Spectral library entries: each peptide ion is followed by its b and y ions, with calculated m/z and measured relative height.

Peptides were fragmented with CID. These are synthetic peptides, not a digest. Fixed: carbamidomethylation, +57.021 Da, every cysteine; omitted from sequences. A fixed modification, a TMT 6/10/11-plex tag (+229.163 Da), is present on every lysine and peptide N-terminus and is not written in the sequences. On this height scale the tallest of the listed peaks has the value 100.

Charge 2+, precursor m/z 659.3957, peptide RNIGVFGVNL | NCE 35
593.848, 100% b9++
536.827, 18% b8++
487.293, 16% b7++
769.488, 9% b5+
973.578, 9% b7+
1072.646, 8% b8+
458.782, 6% b6++
613.398, 5% b3+
916.557, 5% b6+
500.314, 4% b2+
246.145, 3% y2+
385.248, 3% b5++
386.271, 3% b1+
670.420, 3% b4+
648.372, 2% y6+
932.520, 2% y9+
818.477, 1% y8+

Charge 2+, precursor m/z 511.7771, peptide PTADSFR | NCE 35
614.335, 100% b4+
409.219, 87% y3+
701.367, 12% b5+
848.435, 12% b6+
175.119, 9% y1+
499.308, 7% b3+
428.271, 4% b2+
322.187, 2% y2+
595.283, 2% y5+
696.331, 2% y6+
524.246, 1% y4+

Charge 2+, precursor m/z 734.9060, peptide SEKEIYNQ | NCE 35
661.871, 100% b7++
604.850, 27% b6++
466.776, 25% b4++
523.318, 23% b5++
1045.629, 7% b5+
446.245, 6% b2+
1023.567, 6% y6+
1208.693, 6% b6+
932.545, 5% b4+
261.119, 2% y2+
317.202, 2% b1+
666.309, 2% y5+
803.503, 2% b3+
1152.610, 2% y7+
1322.736, 1% b7+

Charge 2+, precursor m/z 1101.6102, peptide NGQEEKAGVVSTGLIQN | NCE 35
1035.583, 100% b16++
915.012, 93% b14++
971.554, 88% b15++
858.470, 29% b13++
735.919, 25% b10++
686.385, 24% b9++
1470.832, 23% b10+
1371.763, 18% b9+
901.497, 17% y15++
829.959, 12% b12++
1215.673, 12% b7+
779.435, 11% b11++
1144.636, 9% b6+
658.336, 8% b4+
787.378, 8% b5+
636.851, 7% b8++
987.547, 5% y10+
1272.695, 5% b8+
1058.584, 4% y11+
1557.864, 4% b11+
529.293, 3% b3+
645.357, 3% y6+
831.457, 3% y8+
1415.842, 3% y12+
344.213, 2% b1+
732.389, 2% y7+
837.467, 2% y14++
1544.885, 2% y13+
1829.017, 2% b14+
1942.101, 2% b15+
544.309, 1% y5+
930.525, 1% y9+
1658.911, 1% b12+
1715.933, 1% b13+

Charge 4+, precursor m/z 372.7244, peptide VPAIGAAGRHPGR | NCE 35
439.739, 100% y9++
497.328, 51% b3+
293.495, 46% y9+++
331.190, 21% y10+++
340.191, 13% y6++
411.228, 13% y8++
496.281, 13% y10++
329.239, 8% b1+
610.413, 8% b4+
274.488, 5% y8+++
667.434, 5% b5+
387.235, 3% b10+++
580.349, 3% b10++
175.119, 2% y1+
232.140, 2% y2+
354.869, 2% y11+++
375.710, 2% y7++
466.252, 2% y4+
250.809, 1% y7+++

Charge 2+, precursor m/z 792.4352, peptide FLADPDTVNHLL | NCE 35
726.888, 100% b11++
670.346, 99% b10++
676.387, 87% b4+
908.484, 47% y8+
1202.625, 23% b9+
888.466, 16% b6+
696.404, 12% y6+
1088.583, 11% b8+
382.245, 4% y3+
496.288, 4% y4+
561.360, 4% b3+
989.514, 4% b7+
490.323, 3% b2+
377.239, 2% b1+
1023.511, 2% y9+
1094.548, 2% y10+
1207.632, 1% y11+

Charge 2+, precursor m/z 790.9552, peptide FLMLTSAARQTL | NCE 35
734.447, 100% b4+
725.408, 40% b11++
621.363, 35% b3+
1091.588, 35% y10+
610.855, 34% b9++
1204.672, 32% y11+
847.463, 29% y8+
960.547, 28% y9+
490.323, 27% b2+
659.383, 26% y6+
377.239, 24% b1+
746.416, 20% y7+
674.884, 16% b10++
835.495, 13% b5+
1064.601, 12% b8+
588.346, 8% y5+
922.527, 8% b6+
993.564, 8% b7+
517.309, 4% y4+
546.298, 3% y10++
602.840, 2% y11++
1220.702, 2% b9+